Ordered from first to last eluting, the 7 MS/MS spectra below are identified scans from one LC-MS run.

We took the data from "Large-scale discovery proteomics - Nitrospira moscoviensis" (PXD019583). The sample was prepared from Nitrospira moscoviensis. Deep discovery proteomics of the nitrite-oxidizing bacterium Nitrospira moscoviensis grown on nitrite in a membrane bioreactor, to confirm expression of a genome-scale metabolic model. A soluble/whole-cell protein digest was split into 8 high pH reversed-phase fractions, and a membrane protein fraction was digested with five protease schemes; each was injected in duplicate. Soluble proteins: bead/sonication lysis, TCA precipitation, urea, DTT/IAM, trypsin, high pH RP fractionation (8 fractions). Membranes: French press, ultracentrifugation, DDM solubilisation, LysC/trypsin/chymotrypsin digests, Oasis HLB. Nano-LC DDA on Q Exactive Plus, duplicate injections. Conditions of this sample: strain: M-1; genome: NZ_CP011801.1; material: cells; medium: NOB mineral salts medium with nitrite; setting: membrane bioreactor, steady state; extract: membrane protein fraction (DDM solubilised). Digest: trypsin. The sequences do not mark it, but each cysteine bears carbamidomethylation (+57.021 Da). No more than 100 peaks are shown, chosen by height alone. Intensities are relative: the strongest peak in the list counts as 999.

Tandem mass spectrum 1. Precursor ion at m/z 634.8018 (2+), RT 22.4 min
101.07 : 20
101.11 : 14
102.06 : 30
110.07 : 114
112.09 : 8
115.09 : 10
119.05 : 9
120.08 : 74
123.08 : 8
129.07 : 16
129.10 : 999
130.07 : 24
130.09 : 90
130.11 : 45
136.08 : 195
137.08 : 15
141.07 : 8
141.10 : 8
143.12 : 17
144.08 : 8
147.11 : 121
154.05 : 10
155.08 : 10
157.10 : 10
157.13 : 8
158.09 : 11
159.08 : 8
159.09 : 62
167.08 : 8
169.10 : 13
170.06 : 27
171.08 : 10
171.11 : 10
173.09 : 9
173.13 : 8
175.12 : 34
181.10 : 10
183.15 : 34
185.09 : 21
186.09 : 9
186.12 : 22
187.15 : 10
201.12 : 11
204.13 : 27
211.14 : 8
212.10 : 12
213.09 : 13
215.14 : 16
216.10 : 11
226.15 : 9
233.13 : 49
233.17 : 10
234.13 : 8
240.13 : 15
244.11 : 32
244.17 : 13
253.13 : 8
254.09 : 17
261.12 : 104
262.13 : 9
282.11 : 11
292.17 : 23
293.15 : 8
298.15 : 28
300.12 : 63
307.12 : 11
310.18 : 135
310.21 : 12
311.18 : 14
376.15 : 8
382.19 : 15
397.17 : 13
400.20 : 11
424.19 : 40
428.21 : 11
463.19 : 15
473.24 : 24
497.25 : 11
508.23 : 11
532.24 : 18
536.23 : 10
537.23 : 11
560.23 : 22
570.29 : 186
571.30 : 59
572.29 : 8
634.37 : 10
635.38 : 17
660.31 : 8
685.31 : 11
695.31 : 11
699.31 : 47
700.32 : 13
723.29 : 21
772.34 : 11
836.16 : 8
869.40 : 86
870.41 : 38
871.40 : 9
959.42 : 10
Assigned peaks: 147.11 y1+ | 310.18 y2+ | 473.24 y3+ | 570.29 y4+ | 685.31 y5+ | 772.34 y6+ | 869.40 y7+ | 400.20 b3+ | 497.25 b4+ | 699.31 b6+ | 959.42 b8+ | 129.10 y1-H2O+ | 130.09 y1-NH3+ | 292.17 y2-H2O+ | 293.15 y2-NH3+ | 254.09 b2-H2O+ | 382.19 b3-H2O+ | 244.11 a2+ | 282.11 internal PSD-H2O | 300.12 internal PSD | 376.15 internal DPY | 397.17 internal PSDP | 424.19 internal PYY | 428.21 internal KPSD | 463.19 internal SDPY | 560.23 internal PSDPY | 723.29 internal PSDPYY | 101.11 immonium K | 136.08 immonium Y | 159.09 immonium W | 130.11 y1-H2O+ isotope | 137.08 immonium Y isotope | 311.18 y2+ isotope | 571.30 y4+ isotope | 870.41 y7+ isotope
Matches: {"[Formyl]-GWKPSDPYYK": 0.85, "none of these": 0.15}

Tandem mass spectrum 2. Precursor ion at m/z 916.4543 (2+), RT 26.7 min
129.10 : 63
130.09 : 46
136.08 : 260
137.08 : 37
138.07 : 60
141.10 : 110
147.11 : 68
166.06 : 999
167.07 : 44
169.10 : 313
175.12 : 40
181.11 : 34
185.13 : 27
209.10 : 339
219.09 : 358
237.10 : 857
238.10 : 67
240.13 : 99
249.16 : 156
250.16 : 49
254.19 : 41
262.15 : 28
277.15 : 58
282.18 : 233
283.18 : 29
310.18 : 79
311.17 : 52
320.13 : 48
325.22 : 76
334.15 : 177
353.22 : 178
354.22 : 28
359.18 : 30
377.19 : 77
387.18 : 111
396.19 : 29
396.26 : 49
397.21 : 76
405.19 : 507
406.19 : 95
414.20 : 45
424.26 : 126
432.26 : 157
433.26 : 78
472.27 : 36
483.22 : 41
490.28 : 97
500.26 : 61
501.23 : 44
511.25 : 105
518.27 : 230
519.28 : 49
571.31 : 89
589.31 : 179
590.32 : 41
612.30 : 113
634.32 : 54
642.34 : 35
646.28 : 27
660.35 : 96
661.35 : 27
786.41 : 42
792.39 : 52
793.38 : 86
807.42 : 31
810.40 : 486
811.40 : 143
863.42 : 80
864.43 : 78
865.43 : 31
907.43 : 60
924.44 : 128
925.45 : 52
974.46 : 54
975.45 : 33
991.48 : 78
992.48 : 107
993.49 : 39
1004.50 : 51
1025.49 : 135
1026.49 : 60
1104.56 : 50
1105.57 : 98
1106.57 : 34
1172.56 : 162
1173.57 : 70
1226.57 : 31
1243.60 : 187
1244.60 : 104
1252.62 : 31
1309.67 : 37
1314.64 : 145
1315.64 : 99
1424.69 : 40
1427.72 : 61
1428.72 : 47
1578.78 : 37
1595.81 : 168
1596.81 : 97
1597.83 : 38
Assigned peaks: 147.11 y1+ | 310.18 y2+ | 397.21 y3+ | 511.25 y4+ | 612.30 y5+ | 810.40 y7+ | 924.44 y8+ | 1025.49 y9+ | 1172.56 y10+ | 1243.60 y11+ | 1314.64 y12+ | 1427.72 y13+ | 1595.81 y15+ | 166.06 b1+ | 237.10 b2+ | 334.15 b3+ | 405.19 b4+ | 518.27 b5+ | 589.31 b6+ | 660.35 b7+ | 807.42 b8+ | 129.10 y1-H2O+ | 130.09 y1-NH3+ | 792.39 y7-H2O+ | 793.38 y7-NH3+ | 1226.57 y11-NH3+ | 1578.78 y15-NH3+ | 219.09 b2-H2O+ | 387.18 b4-H2O+ | 500.26 b5-H2O+ | 642.34 b7-H2O+ | 1004.50 b10-H2O+ | 138.07 a1+ | 209.10 a2+ | 377.19 a4+ | 490.28 a5+ | 141.10 internal AP-CO | 169.10 internal AP | 185.13 internal AL | 240.13 internal APA | 282.18 internal PAL | 353.22 internal APAL | 414.20 internal TNPT | 424.26 internal PALAA | 136.08 immonium Y | 137.08 immonium Y isotope | 167.07 b1+ isotope | 238.10 b2+ isotope | 283.18 internal PAL isotope | 354.22 internal APAL isotope | 406.19 b4+ isotope | 519.28 b5+ isotope | 590.32 b6+ isotope | 811.40 y7+ isotope | 925.45 y8+ isotope | 1026.49 y9+ isotope | 1173.57 y10+ isotope | 1244.60 y11+ isotope | 1315.64 y12+ isotope | 1428.72 y13+ isotope | 1596.81 y15+ isotope | 1597.83 y15+ 2nd isotope
Matches: {"[Formyl]-HAPALAAFTNPTTNSYK": 0.90}

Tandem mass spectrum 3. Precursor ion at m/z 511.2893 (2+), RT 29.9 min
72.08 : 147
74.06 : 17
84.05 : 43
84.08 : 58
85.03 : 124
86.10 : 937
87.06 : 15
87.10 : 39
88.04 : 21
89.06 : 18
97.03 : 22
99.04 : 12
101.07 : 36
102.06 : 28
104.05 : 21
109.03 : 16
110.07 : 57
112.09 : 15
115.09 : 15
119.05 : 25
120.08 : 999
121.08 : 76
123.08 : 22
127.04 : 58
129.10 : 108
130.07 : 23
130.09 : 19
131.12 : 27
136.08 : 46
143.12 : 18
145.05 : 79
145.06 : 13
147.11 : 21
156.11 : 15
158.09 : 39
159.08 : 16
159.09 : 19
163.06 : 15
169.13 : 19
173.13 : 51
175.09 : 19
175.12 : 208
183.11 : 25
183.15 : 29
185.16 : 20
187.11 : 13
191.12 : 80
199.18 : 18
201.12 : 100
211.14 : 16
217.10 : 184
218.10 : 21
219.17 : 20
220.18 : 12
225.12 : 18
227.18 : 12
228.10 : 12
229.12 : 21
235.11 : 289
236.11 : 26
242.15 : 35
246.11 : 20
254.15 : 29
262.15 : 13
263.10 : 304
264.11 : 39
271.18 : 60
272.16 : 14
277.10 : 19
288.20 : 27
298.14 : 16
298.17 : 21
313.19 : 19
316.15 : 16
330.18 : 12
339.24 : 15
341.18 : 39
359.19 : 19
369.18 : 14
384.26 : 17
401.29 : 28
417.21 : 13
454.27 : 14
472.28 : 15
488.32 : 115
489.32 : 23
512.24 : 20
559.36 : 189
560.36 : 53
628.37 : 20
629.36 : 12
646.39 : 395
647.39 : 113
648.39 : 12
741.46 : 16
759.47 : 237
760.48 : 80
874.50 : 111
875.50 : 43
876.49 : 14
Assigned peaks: 175.12 y1+ | 288.20 y2+ | 401.29 y3+ | 488.32 y4+ | 559.36 y5+ | 646.39 y6+ | 759.47 y7+ | 874.50 y8+ | 263.10 b2+ | 158.09 y1-NH3+ | 271.18 y2-NH3+ | 384.26 y3-NH3+ | 628.37 y6-H2O+ | 629.36 y6-NH3+ | 741.46 y7-H2O+ | 235.11 a2+ | 159.08 internal SA | 173.13 internal LS-CO | 183.11 internal LS-H2O | 199.18 internal LL-CO | 201.12 internal LS | 227.18 internal LL | 228.10 internal SAS-H2O | 229.12 internal DL | 246.11 internal SAS | 254.15 internal LSA-H2O | 272.16 internal LSA | 298.14 internal DLS-H2O | 316.15 internal DLS | 359.19 internal LSAS | 86.10 immonium L/I | 88.04 immonium D | 112.09 immonium R-NH3 | 120.08 immonium F | 87.10 immonium L/I isotope | 121.08 immonium F isotope | 236.11 a2+ isotope | 264.11 b2+ isotope | 489.32 y4+ isotope | 560.36 y5+ isotope | 647.39 y6+ isotope | 760.48 y7+ isotope | 875.50 y8+ isotope
Matches: {"FDLSASLLR": 0.99}

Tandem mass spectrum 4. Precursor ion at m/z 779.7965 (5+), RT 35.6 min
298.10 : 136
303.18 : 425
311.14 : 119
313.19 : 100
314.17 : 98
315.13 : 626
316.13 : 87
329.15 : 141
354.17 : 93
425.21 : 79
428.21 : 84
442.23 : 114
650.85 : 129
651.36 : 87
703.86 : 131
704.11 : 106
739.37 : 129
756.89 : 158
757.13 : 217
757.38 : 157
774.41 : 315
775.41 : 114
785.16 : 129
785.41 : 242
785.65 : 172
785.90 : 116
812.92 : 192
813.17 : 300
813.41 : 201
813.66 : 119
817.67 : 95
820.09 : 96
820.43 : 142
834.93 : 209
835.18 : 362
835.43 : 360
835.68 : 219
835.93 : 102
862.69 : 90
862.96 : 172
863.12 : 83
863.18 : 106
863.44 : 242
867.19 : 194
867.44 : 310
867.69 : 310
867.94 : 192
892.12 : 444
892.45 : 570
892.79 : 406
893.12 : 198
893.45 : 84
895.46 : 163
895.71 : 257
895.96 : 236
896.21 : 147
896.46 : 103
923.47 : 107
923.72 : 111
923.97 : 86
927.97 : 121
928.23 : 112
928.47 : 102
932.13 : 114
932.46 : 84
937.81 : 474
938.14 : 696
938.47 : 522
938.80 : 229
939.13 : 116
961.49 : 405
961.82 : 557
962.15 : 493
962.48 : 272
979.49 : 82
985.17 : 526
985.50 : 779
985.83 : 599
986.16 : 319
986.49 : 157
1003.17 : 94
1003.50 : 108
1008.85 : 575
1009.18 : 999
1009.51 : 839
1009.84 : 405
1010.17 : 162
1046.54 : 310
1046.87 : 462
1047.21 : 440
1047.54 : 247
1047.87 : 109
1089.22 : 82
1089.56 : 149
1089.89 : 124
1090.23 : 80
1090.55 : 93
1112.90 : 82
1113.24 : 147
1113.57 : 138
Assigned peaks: 303.18 y2+ | 774.41 y7+ | 650.85 y12++ | 820.09 y24+++ | 892.12 y26+++ | 937.81 y27+++ | 961.49 y28+++ | 985.17 y29+++ | 1008.85 y30+++ | 1046.54 y31+++ | 1089.22 y32+++ | 1112.90 y33+++ | 315.13 b3+ | 428.21 b4+ | 298.10 b3-NH3+ | 311.14 internal EAQ-H2O | 313.19 internal AQL | 314.17 internal AEL | 329.15 internal EAQ | 442.23 internal LEAQ | 316.13 b3+ isotope | 651.36 y12++ isotope | 775.41 y7+ isotope | 820.43 y24+++ isotope | 892.45 y26+++ isotope | 892.79 y26+++ 2nd isotope | 893.12 y26+++ 3rd isotope | 938.14 y27+++ isotope | 938.47 y27+++ 2nd isotope | 938.80 y27+++ 3rd isotope | 961.82 y28+++ isotope | 962.15 y28+++ 2nd isotope | 962.48 y28+++ 3rd isotope | 985.50 y29+++ isotope | 985.83 y29+++ 2nd isotope | 986.16 y29+++ 3rd isotope | 1009.18 y30+++ isotope | 1009.51 y30+++ 2nd isotope | 1009.84 y30+++ 3rd isotope | 1046.87 y31+++ isotope | 1047.21 y31+++ 2nd isotope | 1047.54 y31+++ 3rd isotope | 1089.56 y32+++ isotope | 1089.89 y32+++ 2nd isotope | 1090.23 y32+++ 3rd isotope | 1113.24 y33+++ isotope | 1113.57 y33+++ 2nd isotope
Matches: {"NAELEAQLAAAHSEASGLLTASGERDRLAADLSAAEQR picked at isotope +2": 0.90, "NAELEAQ[Deamidated]LAAAHSEASGLLTASGERDRLAADLSAAEQR picked at isotope +1": 0.05}
Either deamidation, or the instrument picked a heavier isotope.

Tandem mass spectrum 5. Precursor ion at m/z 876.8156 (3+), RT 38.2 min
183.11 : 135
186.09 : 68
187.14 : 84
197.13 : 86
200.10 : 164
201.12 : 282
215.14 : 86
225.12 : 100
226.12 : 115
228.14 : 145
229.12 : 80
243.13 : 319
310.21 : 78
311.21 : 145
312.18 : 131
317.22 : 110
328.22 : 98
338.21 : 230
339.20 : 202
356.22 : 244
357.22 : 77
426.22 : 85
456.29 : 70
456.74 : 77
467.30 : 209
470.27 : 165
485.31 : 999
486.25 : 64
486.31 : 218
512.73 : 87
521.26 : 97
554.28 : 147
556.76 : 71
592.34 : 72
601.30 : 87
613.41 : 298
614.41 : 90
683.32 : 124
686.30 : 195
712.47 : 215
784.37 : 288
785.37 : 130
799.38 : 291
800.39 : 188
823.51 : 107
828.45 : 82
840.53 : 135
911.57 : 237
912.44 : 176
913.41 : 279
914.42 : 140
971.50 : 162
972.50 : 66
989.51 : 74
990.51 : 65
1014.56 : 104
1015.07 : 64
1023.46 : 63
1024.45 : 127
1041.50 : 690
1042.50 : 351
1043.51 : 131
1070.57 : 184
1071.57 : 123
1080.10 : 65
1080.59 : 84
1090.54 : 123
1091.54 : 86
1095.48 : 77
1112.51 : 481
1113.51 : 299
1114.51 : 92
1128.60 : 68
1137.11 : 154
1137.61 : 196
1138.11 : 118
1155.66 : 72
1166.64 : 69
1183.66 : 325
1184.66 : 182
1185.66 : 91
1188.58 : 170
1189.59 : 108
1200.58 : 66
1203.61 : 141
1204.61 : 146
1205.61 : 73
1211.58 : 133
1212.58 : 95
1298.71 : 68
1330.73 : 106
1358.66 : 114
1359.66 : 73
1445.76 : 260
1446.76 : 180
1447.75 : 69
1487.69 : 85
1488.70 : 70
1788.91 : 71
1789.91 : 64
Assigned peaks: 317.22 y3+ | 485.31 y5+ | 613.41 y6+ | 712.47 y7+ | 840.53 y8+ | 911.57 y9+ | 456.29 y9++ | 592.34 y12++ | 1298.71 y13+ | 1014.56 y19++ | 1080.10 y20++ | 1137.11 y21++ | 243.13 b2+ | 356.22 b3+ | 470.27 b4+ | 601.30 b5+ | 971.50 b8+ | 486.25 b8++ | 1070.57 b9+ | 1183.66 b10+ | 1330.73 b11+ | 1445.76 b12+ | 1788.91 b16+ | 823.51 y8-NH3+ | 1128.60 y21-NH3++ | 225.12 b2-H2O+ | 338.21 b3-H2O+ | 1166.64 b10-NH3+ | 215.14 a2+ | 328.22 a3+ | 1155.66 a10+ | 186.09 internal GQ | 200.10 internal QA | 226.12 internal PAG | 228.14 internal IN | 339.20 internal PAGL | 486.31 y5+ isotope | 614.41 y6+ isotope | 972.50 b8+ isotope | 1015.07 y19++ isotope | 1071.57 b9+ isotope | 1080.59 y20++ isotope | 1137.61 y21++ isotope | 1138.11 y21++ 2nd isotope | 1184.66 b10+ isotope | 1185.66 b10+ 2nd isotope | 1446.76 b12+ isotope | 1447.75 b12+ 2nd isotope | 1789.91 b16+ isotope
Matches: {"[Formyl]-LTINMVDRVLFDSGQAQVKPAGLK": 0.85, "none of these": 0.15}

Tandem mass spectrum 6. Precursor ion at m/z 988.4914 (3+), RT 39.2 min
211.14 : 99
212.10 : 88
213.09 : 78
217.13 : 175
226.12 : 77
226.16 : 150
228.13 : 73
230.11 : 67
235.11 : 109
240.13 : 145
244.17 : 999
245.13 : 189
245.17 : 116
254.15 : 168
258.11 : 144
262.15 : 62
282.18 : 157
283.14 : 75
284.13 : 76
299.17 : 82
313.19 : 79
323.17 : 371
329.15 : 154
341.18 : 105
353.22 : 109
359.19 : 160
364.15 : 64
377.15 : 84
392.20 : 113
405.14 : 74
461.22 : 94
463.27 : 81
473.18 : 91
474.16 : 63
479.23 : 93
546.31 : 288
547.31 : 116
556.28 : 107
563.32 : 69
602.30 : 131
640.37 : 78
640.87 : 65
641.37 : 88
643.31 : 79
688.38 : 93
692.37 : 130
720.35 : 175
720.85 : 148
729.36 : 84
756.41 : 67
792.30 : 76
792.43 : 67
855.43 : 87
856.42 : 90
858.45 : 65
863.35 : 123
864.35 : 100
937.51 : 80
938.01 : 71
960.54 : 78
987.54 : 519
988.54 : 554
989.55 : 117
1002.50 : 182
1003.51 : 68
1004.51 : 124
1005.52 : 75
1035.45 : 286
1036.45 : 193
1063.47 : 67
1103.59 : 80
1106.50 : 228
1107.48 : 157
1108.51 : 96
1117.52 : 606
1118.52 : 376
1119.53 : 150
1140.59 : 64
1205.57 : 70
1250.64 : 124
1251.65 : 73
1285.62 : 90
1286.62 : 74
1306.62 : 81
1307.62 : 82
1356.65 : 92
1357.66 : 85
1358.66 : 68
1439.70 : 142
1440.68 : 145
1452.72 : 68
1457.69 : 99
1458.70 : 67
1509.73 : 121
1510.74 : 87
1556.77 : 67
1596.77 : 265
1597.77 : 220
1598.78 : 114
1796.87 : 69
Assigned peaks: 244.17 y2+ | 359.19 y3+ | 602.30 y5+ | 1035.45 y9+ | 1106.50 y10+ | 1205.57 y11+ | 1306.62 y12+ | 563.32 b5+ | 692.37 b6+ | 855.43 b7+ | 1002.50 b8+ | 1117.52 b9+ | 1285.62 b11+ | 643.31 b11++ | 1356.65 b12+ | 1457.69 b13+ | 729.36 b13++ | 1556.77 b14+ | 226.16 y2-H2O+ | 341.18 y3-H2O+ | 546.31 b5-NH3+ | 1439.70 b13-H2O+ | 1440.68 b13-NH3+ | 720.35 b13-H2O++ | 228.13 internal VAG | 240.13 internal PAA | 284.13 internal DPA | 364.15 internal SFE | 377.15 internal DFN | 473.18 internal NGWD | 245.17 y2+ isotope | 547.31 b5-NH3+ isotope | 720.85 b13-H2O++ isotope | 1036.45 y9+ isotope | 1118.52 b9+ isotope | 1119.53 b9+ 2nd isotope | 1286.62 b11+ isotope | 1307.62 y12+ isotope | 1357.66 b12+ isotope | 1358.66 b12+ 2nd isotope | 1458.70 b13+ isotope
Matches: {"KTVSFEYFDPAATVVTVAGDFNGWDPK picked at isotope +2": 0.99}

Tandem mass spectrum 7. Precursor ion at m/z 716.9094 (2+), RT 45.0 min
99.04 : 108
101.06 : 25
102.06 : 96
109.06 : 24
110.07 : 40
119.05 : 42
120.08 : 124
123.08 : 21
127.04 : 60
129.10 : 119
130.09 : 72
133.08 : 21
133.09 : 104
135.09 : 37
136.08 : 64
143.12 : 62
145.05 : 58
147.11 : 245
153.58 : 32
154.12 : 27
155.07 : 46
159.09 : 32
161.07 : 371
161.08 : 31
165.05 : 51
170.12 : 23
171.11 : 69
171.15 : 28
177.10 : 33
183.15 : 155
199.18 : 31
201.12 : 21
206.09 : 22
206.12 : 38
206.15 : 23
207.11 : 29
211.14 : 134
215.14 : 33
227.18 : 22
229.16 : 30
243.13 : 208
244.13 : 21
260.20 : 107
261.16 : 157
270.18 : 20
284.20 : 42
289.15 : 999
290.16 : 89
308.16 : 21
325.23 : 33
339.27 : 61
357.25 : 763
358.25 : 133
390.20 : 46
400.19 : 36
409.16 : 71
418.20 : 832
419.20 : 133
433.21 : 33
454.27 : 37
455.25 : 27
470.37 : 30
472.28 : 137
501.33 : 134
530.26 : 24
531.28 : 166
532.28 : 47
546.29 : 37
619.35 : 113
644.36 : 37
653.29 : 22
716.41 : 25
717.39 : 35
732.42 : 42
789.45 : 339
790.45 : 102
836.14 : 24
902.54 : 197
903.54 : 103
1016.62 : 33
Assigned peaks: 147.11 y1+ | 260.20 y2+ | 357.25 y3+ | 472.28 y4+ | 619.35 y5+ | 732.42 y6+ | 789.45 y7+ | 902.54 y8+ | 289.15 b2+ | 418.20 b3+ | 531.28 b4+ | 644.36 b5+ | 129.10 y1-H2O+ | 130.09 y1-NH3+ | 454.27 y4-H2O+ | 455.25 y4-NH3+ | 400.19 b3-H2O+ | 261.16 a2+ | 390.20 a3+ | 143.12 internal LG-CO | 171.11 internal LG | 183.15 internal PL-CO | 199.18 internal IL-CO | 211.14 internal PL | 215.14 internal LE-CO | 227.18 internal IL | 243.13 internal LE | 284.20 internal ILG | 433.21 internal GIFD | 102.06 immonium E | 120.08 immonium F | 244.13 internal LE isotope | 290.16 b2+ isotope | 358.25 y3+ isotope | 419.20 b3+ isotope | 532.28 b4+ isotope | 790.45 y7+ isotope | 903.54 y8+ isotope
Matches: {"[Formyl]-FLEILGIFDPLK": 0.90}